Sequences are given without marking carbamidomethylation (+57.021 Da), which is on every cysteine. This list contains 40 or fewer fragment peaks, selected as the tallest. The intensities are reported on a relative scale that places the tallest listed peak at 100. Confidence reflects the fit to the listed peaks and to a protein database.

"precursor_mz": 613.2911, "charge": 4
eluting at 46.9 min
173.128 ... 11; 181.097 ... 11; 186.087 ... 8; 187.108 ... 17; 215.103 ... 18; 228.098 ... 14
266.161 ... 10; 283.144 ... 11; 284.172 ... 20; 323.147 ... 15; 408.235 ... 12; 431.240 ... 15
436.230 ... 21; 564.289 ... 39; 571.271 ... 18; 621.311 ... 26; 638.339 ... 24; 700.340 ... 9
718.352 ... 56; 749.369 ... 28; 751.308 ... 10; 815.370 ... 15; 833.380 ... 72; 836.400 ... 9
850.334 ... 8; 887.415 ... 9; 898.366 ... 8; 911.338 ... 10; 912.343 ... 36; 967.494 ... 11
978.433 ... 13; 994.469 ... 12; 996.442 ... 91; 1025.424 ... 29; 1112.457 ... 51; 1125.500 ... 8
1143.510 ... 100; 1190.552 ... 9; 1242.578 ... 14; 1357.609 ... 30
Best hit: GGAHLQGQSSAVDVFYDGTEFHK
Match probability: 0.99
Mods: none
Formula: C108H156N30O36
Precursor error: +2.2 ppm
Cleavages seen: 16 of 22
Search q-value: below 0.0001
From protein: pyridoxal kinase (pdxK, A0A0B7GWD6)
Position in protein: 177-199
Order taken from the database: G1-A3, S10-A11, G18-E20, H22-K23
Explained peaks:
186.087,b3
187.108,int. VD-CO
215.103,int. VD
266.161,y2-H2O
284.172,y2
323.147,b4
408.235,a5
431.240,y3
436.230,b5
564.289,b6
621.311,b7
700.340,y6-H2O
718.352,y6
749.369,b8
815.370,y7-H2O
833.380,y7
836.400,b9
978.433,y8-H2O
994.469,b11
996.442,y8
1125.500,y9-H2O
1143.510,y9
1190.552,b13-H2O
1242.578,y10
1357.609,y11

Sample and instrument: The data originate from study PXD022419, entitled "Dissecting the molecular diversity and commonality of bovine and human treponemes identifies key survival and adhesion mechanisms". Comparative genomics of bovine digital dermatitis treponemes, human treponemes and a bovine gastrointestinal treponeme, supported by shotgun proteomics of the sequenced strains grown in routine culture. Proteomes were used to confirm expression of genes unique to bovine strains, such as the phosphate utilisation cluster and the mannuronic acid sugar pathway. Digestion of the proteins employed trypsin. Which instrument? Q Exactive.